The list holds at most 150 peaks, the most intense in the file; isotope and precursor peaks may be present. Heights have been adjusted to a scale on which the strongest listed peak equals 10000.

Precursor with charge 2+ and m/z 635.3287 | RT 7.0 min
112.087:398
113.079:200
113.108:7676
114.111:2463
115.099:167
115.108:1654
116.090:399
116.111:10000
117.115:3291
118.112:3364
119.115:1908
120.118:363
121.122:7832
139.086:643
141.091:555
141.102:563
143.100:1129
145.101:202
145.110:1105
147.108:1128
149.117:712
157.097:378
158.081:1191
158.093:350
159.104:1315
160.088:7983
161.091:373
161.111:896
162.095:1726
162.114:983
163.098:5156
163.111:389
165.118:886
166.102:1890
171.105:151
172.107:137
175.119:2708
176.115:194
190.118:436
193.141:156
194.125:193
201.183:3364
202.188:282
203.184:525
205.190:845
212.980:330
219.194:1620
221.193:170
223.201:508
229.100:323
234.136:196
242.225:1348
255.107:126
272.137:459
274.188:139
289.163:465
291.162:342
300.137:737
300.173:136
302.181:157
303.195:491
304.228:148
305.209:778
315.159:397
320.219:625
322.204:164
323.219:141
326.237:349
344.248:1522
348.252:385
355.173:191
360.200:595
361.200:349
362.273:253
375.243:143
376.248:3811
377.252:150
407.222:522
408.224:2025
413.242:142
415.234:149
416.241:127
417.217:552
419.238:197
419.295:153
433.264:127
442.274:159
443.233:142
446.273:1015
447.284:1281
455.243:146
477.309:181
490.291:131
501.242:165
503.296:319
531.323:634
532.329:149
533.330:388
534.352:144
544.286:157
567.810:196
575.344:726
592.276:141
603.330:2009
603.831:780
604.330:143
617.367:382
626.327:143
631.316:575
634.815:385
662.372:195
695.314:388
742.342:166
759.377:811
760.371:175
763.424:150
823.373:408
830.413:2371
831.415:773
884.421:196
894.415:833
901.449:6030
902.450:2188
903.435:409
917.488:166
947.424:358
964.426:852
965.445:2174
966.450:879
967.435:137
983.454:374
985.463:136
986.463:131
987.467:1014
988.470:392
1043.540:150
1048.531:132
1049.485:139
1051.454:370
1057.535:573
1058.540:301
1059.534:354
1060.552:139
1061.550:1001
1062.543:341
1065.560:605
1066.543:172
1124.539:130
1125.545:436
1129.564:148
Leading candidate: (itraq8)-AAQSTAM(ox)NR (very likely)
PTMs: an iTRAQ 8-plex tag on the N-terminus and oxidation on M7 | Molecular formula: C43[13C]7H88N17[15N]O18S | Monoisotopic mass: 1268.6450 Da | Matched intensity: 43% | Bond coverage: 7 of 8 | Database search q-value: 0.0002 | Precursor neutral mass: 1268.643 Da
Assignments: 112.09 = immonium R-NH3; 113.11 = reporter; 114.11 = reporter; 115.11 = reporter; 116.11 = reporter; 117.12 = reporter; 118.11 = reporter; 119.12 = reporter; 120.12 = reporter; 121.12 = reporter; 158.09 = y1-NH3; 175.12 = y1; 272.14 = y2-NH3; 289.16 = y2; 348.25 = a1; 376.25 = b1; 377.25 = b1 isotope; 419.30 = a2; 443.23 = y4-CH4SO; 447.28 = b2; 544.29 = y5-CH4SO; 575.34 = b3; 603.33 = precursor-CH4SO 2+; 603.83 = precursor-CH4SO 2+ isotope; 604.33 = precursor-CH4SO 2+ 2nd isotope; 626.33 = precursor-H2O 2+; 631.32 = y6-CH4SO; 662.37 = b4; 695.31 = y6; 759.38 = y7-CH4SO; 763.42 = b5; 823.37 = y7; 830.41 = y8-CH4SO; 831.42 = y8-CH4SO isotope; 894.42 = y8

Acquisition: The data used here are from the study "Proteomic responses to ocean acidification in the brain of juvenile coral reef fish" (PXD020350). The sample material stems from Acanthochromis polyacanthus. Experimental condition: material: whole brain; time: juvenile, 5 weeks old; extract: protein, tryptic peptides, SCX fractionated; mixed channels: control and elevated CO2 (short-term, long-term, inter-generational) for sensitive and tolerant parental phenotypes. Enzymatic digestion was performed using trypsin. Analysis was carried out on Q Exactive HF.